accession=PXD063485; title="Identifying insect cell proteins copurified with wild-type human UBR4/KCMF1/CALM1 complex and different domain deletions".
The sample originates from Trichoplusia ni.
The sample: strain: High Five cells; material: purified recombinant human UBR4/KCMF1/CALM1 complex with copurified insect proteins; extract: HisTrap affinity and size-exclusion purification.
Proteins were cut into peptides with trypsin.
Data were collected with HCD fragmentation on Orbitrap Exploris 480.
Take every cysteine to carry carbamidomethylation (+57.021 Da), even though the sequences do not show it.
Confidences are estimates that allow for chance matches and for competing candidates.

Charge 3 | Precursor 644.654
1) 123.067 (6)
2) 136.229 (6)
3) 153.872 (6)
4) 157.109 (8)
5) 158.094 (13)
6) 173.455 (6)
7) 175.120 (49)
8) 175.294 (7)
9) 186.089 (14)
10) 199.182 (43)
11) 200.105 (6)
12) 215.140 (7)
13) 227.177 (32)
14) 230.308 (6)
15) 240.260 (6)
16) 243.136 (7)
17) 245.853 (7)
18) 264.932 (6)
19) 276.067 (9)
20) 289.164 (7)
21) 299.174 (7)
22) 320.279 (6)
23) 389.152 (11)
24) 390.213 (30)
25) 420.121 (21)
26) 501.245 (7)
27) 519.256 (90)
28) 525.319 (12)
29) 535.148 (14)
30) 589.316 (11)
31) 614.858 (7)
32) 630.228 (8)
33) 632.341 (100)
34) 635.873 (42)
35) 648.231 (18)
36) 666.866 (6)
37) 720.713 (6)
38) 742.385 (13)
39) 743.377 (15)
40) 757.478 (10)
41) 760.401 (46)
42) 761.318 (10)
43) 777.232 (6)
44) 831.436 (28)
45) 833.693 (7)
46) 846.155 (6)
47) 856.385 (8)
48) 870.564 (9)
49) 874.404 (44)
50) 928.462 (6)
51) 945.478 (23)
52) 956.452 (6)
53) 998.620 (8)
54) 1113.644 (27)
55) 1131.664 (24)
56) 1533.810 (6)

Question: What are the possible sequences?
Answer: LLLDCGSDINAQIETNR
Estimated confidence: confident, 99%

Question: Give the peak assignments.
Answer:
ion	m/z
y1-H2O	157.109
y1-NH3	158.094
y1	175.120
internal NA	186.089
a2	199.182
internal AQ	200.105
internal IE-CO	215.140
b2	227.177
internal IE	243.136
internal DC	276.067
y2	289.164
internal INA	299.174
internal LDC	389.152
y3	390.213
internal DCGS	420.121
y4-H2O	501.245
y4	519.256
y5	632.341
y6-H2O	742.385
y6-NH3	743.377
y6	760.401
y7	831.436
b8-H2O	856.385
b8	874.404
y8-NH3	928.462
y8	945.478

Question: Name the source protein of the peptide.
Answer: Ankyrin repeat domain-containing protein 17 isoform X1 (LOC113496677, A0A7E5VUF2), residues 1411 to 1427.

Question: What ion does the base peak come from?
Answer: m/z 632.341 is labelled y5, which refers to the last 5 residues (IETNR), charge 1+.

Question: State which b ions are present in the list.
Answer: b2 and b8.

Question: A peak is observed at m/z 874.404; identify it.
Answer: m/z 874.404 is labelled b8, which refers to the first 8 residues (LLLDCGSD), charge 1+.